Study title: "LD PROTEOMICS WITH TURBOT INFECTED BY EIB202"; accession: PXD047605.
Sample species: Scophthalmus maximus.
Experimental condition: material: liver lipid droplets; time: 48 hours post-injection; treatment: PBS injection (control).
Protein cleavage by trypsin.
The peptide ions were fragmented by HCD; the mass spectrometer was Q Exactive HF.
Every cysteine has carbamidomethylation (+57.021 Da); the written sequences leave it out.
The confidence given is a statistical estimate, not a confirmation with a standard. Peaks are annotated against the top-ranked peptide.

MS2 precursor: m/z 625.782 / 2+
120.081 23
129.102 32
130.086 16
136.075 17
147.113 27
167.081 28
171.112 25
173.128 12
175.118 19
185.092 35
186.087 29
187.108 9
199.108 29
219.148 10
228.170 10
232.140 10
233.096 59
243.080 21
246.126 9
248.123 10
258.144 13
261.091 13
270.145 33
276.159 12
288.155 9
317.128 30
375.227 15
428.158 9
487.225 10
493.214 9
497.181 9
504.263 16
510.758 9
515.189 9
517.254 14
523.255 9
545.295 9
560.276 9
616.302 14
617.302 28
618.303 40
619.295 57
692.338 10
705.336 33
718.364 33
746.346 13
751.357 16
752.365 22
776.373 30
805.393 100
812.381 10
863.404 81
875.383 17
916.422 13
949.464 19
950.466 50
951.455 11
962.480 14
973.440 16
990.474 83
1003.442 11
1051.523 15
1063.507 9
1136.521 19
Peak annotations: y7 805.393, y9 990.474, a2 233.096, y5 619.295, y6 718.364, y1-H2O 129.102, internal MGQ 317.128, y1 147.113, b2-H2O 243.080, y9-NH3 973.440, y4 504.263, y1-NH3 130.086, y3 375.227, y2-H2O 258.144, y8-NH3 916.422, b2 261.091, y2 276.159, y9-NH3^2 487.225, b4-H2O 428.158, b5-H2O 515.189
First choice: EMGQSVDEVEK [0.99]
Chemical formula: C50H83N13O22S; Neutral mass: 1249.549 Da